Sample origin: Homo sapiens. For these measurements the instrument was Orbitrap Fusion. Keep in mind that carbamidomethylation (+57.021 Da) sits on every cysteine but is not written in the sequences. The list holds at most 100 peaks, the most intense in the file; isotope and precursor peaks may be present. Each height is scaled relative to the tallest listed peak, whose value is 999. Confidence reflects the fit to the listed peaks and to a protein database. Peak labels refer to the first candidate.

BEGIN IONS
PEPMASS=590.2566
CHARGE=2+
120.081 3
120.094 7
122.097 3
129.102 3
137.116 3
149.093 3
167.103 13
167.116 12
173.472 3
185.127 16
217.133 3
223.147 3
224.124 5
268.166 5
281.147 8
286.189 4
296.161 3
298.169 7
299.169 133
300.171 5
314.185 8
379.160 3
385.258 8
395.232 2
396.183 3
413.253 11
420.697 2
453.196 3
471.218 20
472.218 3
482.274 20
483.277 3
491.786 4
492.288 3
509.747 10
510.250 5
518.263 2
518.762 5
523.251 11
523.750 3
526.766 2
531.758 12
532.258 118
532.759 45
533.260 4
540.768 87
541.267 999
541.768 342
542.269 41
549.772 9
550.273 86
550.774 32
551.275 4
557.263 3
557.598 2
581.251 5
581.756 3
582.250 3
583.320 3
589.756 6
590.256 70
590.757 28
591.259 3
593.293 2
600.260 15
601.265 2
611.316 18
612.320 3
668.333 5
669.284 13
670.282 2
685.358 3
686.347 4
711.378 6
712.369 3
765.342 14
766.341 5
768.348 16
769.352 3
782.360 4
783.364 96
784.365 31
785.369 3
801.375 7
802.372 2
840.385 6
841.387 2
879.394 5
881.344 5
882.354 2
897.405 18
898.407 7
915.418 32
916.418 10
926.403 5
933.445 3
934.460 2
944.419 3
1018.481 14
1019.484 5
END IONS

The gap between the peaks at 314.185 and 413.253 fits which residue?
The difference is 99.068, which corresponds to valine (V), residue mass 99.068.

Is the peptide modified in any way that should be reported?
Yes, it carries a heavy SILAC label on R1, phosphorylation on S4 and a heavy SILAC label on R10.

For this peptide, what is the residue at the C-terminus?
R, that is, arginine.

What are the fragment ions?
185.127 -> y1 | 299.169 -> y3 | 471.218 -> y5 | 600.260 -> y6 | 314.185 -> b2 | 413.253 -> b3 | 881.344 -> b7 | 167.116 -> y1-H2O | 396.183 -> y4-H2O | 669.284 -> y7-H3PO4 | 768.348 -> y8-H3PO4 | 915.418 -> y9-H3PO4 | 482.274 -> b4-H3PO4 | 611.316 -> b5-H3PO4 | 668.333 -> b6-H3PO4 | 783.364 -> b7-H3PO4 | 840.385 -> b8-H3PO4 | 420.697 -> b8-H3PO4++ | 897.405 -> b9-H3PO4 | 286.189 -> a2 | 385.258 -> a3 | 541.267 -> parent-H3PO4++ | 581.251 -> parent-H2O++ | 590.256 -> parent++ | 120.081 -> imm F | 300.171 -> y3 isotope | 472.218 -> y5 isotope | 483.277 -> b4-H3PO4 isotope | 541.768 -> parent-H3PO4++ isotope | 542.269 -> parent-H3PO4++ 2nd isotope | 581.756 -> parent-H2O++ isotope | 582.250 -> parent-H2O++ 2nd isotope | 590.757 -> parent++ isotope | 591.259 -> parent++ 2nd isotope | 601.265 -> y6 isotope | 612.320 -> b5-H3PO4 isotope | 670.282 -> y7-H3PO4 isotope | 769.352 -> y8-H3PO4 isotope | 784.365 -> b7-H3PO4 isotope | 785.369 -> b7-H3PO4 2nd isotope | 841.387 -> b8-H3PO4 isotope | 882.354 -> b7 isotope | 898.407 -> b9-H3PO4 isotope | 916.418 -> y9-H3PO4 isotope

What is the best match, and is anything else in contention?
#1 R[Label:13C(6)15N(4)]FVS[Phospho]EGDGGR[Label:13C(6)15N(4)]: 0.99

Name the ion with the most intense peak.
The peak at m/z 541.267 comes from parent-H3PO4++, that is, the whole peptide after loss of phosphoric acid.